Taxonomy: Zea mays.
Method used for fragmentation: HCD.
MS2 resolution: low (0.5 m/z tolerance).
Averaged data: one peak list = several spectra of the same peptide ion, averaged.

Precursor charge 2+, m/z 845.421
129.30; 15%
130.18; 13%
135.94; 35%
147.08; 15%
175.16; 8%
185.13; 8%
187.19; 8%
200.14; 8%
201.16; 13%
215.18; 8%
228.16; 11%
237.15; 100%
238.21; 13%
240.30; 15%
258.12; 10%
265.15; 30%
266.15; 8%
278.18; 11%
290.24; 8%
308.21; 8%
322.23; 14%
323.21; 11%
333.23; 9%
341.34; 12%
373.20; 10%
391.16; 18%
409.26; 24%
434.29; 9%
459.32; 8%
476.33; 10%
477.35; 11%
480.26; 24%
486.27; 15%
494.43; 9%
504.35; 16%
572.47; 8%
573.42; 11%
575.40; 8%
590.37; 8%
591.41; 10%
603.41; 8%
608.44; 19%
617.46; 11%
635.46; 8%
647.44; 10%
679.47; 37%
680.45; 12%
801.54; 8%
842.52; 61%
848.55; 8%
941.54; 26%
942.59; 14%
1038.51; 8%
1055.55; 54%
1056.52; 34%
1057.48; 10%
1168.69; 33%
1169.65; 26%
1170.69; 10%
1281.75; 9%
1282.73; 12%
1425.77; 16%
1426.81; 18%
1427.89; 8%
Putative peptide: TYGSLLNVYAQAMMK (very high)
Explained intensity: 62%; Order not fixed by the main ion series: T1-Y2, S4-L5, A12-M13
Peak assignments: 147.08 is y1, 237.15 is a2, 265.15 is b2, 278.18 is y2, 322.23 is b3, 391.16 is b4-H2O or y3-H2O, 409.26 is b4 or y3, 480.26 is y4, 494.43 is a5, 504.35 is b5-H2O, 590.37 is y5-H2O, 591.41 is y5-NH3, 608.44 is y5, 617.46 is b6-H2O, 635.46 is b6, 679.47 is y6, 680.45 is y6+i, 842.52 is y7, 848.55 is b8, 941.54 is y8, 942.59 is y8+i, 1038.51 is y9-NH3, 1055.55 is y9, 1056.52 is y9+i, 1168.69 is y10, 1169.65 is y10+i, 1281.75 is y11 or b12, 1425.77 is y13